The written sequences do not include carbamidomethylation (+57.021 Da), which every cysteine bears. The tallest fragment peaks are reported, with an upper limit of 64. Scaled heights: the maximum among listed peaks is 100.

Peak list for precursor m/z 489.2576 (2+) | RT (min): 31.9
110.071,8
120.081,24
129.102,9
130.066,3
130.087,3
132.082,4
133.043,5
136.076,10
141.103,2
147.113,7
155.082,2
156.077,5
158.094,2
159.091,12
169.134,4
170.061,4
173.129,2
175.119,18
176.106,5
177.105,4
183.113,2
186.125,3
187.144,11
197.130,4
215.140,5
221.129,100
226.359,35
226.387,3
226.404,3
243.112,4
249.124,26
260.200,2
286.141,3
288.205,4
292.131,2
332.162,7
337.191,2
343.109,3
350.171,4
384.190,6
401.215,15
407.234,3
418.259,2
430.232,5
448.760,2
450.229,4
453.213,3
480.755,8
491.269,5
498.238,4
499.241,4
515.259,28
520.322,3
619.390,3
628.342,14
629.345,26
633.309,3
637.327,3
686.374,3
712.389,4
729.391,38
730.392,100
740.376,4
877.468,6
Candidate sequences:
1. TFTINPER (prob. 99%)
Formula: C43H68N12O14; Calculated monoisotopic mass: 976.4978 Da; Error: +2.9 ppm; Share of listed intensity explained: 46%; Source protein: Protein furry homolog-like (FRYL, O94915); Location: 439-446; Organism: Homo sapiens; Stretches of unproven order: T1-F2, P6-E7
Assigned peaks:
110.071,8 unknown
120.081,24 imm F
129.102,9 unknown
130.066,3 unknown
130.087,3 unknown
132.082,4 unknown
133.043,5 unknown
136.076,10 unknown
141.103,2 unknown
147.113,7 unknown
155.082,2 unknown
156.077,5 unknown
158.094,2 y1-NH3
159.091,12 unknown
169.134,4 unknown
170.061,4 unknown
173.129,2 unknown
175.119,18 y1
176.106,5 unknown
177.105,4 unknown
183.113,2 unknown
186.125,3 unknown
187.144,11 int(TI-CO)
197.130,4 int(TI-H2O)
215.140,5 int(TI)
221.129,100 a2
226.359,35 unknown
226.387,3 unknown
226.404,3 unknown
243.112,4 unknown
249.124,26 b2
260.200,2 unknown
286.141,3 unknown
288.205,4 unknown
292.131,2 unknown
332.162,7 b3-H2O
337.191,2 unknown
343.109,3 unknown
350.171,4 b3
384.190,6 y3-NH3
401.215,15 y3
407.234,3 unknown
418.259,2 unknown
430.232,5 unknown
448.760,2 unknown
450.229,4 unknown
453.213,3 unknown
480.755,8 unknown
491.269,5 unknown
498.238,4 unknown
499.241,4 unknown
515.259,28 y4
520.322,3 unknown
619.390,3 unknown
628.342,14 y5
629.345,26 unknown
633.309,3 unknown
637.327,3 unknown
686.374,3 unknown
712.389,4 unknown
729.391,38 y6
730.392,100 unknown
740.376,4 unknown
877.468,6 unknown

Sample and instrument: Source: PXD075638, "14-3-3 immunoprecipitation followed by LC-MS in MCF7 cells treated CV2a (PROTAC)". The sample under study is from Homo sapiens. Recorded for this sample: strain: MCF7; material: cells; extract: pan-14-3-3 immunoprecipitation. Digestion: trypsin. Data were collected with HCD fragmentation on Orbitrap Exploris 480.